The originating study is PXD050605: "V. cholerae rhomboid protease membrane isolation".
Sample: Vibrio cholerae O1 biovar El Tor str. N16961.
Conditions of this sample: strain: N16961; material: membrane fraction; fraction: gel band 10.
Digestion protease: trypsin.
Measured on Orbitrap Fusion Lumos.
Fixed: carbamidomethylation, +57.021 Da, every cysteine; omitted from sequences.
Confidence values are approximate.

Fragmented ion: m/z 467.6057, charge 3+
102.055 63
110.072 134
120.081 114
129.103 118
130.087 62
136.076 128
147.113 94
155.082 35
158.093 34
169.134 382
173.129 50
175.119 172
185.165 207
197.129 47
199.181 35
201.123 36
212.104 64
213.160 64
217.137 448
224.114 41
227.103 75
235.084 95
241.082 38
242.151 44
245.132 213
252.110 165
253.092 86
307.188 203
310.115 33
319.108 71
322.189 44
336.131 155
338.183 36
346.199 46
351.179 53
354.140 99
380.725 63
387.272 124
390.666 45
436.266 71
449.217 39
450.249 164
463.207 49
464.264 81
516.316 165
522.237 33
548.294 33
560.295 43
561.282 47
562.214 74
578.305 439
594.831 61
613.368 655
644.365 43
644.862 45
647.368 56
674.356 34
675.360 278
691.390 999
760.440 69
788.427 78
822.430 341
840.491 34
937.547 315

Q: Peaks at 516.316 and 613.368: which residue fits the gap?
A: The observed gap, 97.052, agrees with the residue mass of proline (P), 97.053.

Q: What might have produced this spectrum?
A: LVNHPNIPELVR
Est. probability: 0.99
Alternatives: -

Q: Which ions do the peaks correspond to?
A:
* 175.119 = y1
* 387.272 = y3
* 516.316 = y4
* 613.368 = y5
* 307.188 = y5^2+
* 840.491 = y7
* 937.547 = y8
* 594.831 = y10^2+
* 644.365 = y11^2+
* 213.160 = b2
* 464.264 = b4
* 675.360 = b6
* 338.183 = b6^2+
* 158.093 = y1-17
* 185.165 = a2
* 436.266 = a4
* 647.368 = a6
* 351.179 = int. VNH
* 463.207 = int. NHPN
* 102.055 = Imm-E
* 110.072 = Imm-H
* 644.862 = y11^2+ 13C
Looks chimeric with: LMIQQFR, charge 2, m/z 468.26; its peaks: b2 245.132, y2 322.189, y3 450.249, y4 578.305, y5 691.390, y6 822.430